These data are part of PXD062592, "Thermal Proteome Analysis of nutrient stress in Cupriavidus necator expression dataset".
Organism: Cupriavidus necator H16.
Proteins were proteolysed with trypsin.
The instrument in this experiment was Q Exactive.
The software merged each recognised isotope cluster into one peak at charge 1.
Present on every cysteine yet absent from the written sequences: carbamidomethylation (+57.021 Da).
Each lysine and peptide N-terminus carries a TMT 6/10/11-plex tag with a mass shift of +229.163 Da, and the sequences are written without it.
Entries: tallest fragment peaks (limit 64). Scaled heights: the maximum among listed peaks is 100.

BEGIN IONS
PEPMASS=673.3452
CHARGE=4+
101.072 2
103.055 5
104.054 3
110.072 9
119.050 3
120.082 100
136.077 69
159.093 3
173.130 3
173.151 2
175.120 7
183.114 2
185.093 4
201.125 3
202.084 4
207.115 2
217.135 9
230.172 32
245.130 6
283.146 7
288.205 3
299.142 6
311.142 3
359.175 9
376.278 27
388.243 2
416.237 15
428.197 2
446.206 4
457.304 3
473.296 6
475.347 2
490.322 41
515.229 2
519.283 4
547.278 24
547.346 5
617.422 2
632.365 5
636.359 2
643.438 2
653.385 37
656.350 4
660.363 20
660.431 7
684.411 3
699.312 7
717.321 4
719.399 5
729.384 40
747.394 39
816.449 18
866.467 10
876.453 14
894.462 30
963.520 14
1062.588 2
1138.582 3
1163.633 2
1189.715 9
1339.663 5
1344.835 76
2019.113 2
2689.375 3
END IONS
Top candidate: GEMLSFPFNSSTTVFYYNK - 99%
Calculated monoisotopic mass: 2689.3504 Da
Mass error: +0.5 ppm
Explained intensity: 77%
Backbone bonds with an ion: 14 of 18
Source protein: sn-glycerol-3-phosphate-binding periplasmic protein UgpB (ugpB, Q0K995)
Species: Cupriavidus necator
Order not fixed by the main ion series: G1-E2, P7-F8, N9-S10, S11-T12
Fragment ions: 376.278 -> y1 +K; 490.322 -> y2 +N; 653.385 -> y3 +Y; 816.449 -> y4 +Y; 963.520 -> y5 +F; 1062.588 -> y6 +V; 1163.633 -> y7 +T; 416.237 -> b2 +GE; 547.278 -> b3 +M; 660.363 -> b4 +L; 747.394 -> b5 +S; 894.462 -> b6 +F; 1138.582 -> b8 +PF; 1339.663 -> b10 +NS; 473.296 -> y2-NH3; 636.359 -> y3-NH3; 729.384 -> b5-H2O; 876.453 -> b6-H2O; 388.243 -> a2; 519.283 -> a3; 632.365 -> a4; 719.399 -> a5; 866.467 -> a6; 173.130 -> int. LS-CO; 183.114 -> int. LS-H2O; 201.125 -> int. LS; 202.084 -> int. NS; 217.135 -> int. FP-CO; 245.130 -> int. FP; 283.146 -> int. FY-CO; 311.142 -> int. FY; 359.175 -> int. PFN; 446.206 -> int. PFNS; 104.054 -> imm(M); 120.082 -> imm(F); 136.077 -> imm(Y); 230.172 -> tag ion